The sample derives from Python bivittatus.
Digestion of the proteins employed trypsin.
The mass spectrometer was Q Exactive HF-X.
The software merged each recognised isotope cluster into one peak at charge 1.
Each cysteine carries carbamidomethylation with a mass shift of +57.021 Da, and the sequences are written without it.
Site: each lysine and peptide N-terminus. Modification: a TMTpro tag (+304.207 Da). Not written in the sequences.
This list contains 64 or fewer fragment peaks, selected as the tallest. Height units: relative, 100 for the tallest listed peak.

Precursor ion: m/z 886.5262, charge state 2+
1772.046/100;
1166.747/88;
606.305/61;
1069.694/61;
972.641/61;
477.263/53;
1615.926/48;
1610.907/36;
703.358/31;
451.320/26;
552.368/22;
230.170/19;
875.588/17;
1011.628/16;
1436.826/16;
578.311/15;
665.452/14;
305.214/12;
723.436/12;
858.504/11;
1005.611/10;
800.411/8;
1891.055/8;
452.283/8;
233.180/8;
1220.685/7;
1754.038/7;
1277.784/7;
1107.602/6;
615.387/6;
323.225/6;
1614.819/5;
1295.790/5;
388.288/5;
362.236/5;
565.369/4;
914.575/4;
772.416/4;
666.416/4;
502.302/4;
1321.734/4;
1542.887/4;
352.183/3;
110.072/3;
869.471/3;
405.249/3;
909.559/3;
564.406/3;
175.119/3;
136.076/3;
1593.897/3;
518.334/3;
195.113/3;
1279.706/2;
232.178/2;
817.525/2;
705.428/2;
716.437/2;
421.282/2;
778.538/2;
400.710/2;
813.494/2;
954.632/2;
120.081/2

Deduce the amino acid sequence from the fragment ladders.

Since the precursor at m/z 886.5262 has charge 2+, its neutral mass is 1771.038 Da.

y series, read from the C-terminus, starting from water plus a proton (19.018):
y1 451.320: +432.302 = K(+304.21)
y2 552.368: +101.048 = T
y3 665.452: +113.084 = L/I
y4 778.538: +113.086 = L/I
y5 875.588: +97.050 = P
y6 972.641: +97.053 = P
y7 1069.694: +97.053 = P
y8 1166.747: +97.053 = P
y9 1295.790: +129.043 = E
From the last y ion to the intact peptide (MH+): 476.26 = maybe D + G, after taking off the terminal +304.21; order not shown

b series from the N-terminal end, starting value H+ (1.007):
b1 362.236: +361.229 = G with the terminal +304.21
b2 477.263: +115.027 = D
b3 606.305: +129.042 = E
b4 703.358: +97.053 = P
b5 800.411: +97.053 = P
b(n) 1107.602: +307.191 = residues not identified by this step
b(n) 1220.685: +113.083 = L/I
b(n) 1321.734: +101.049 = T
Last b ion to MH+ minus water: 432.30 = K(+304.21)

Record: peptide GDEPPPPLLTK, matched; mass 1771.038 Da, calculated. Telling L from I takes more than these masses.

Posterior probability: 99%
Fragment matches: 1772.046 (prec); 1166.747 (y8); 606.305 (b3); 1069.694 (y7); 972.641 (y6); 477.263 (b2); 703.358 (b4); 451.320 (y1); 552.368 (y2); 875.588 (y5); 578.311 (a3); 665.452 (y3); 305.214 (intact tag); 800.411 (b5); 1220.685 (b9); 1277.784 (y9-H2O); 1107.602 (b8); 615.387 (PPPPLL internal); 1295.790 (y9); 362.236 (b1); 772.416 (a5); 502.302 (PPPPL internal); 1321.734 (b10); 405.249 (PPPL internal); 518.334 (PPPLL internal); 195.113 (PP internal); 421.282 (PPLL internal); 778.538 (y4); 954.632 (y6-H2O)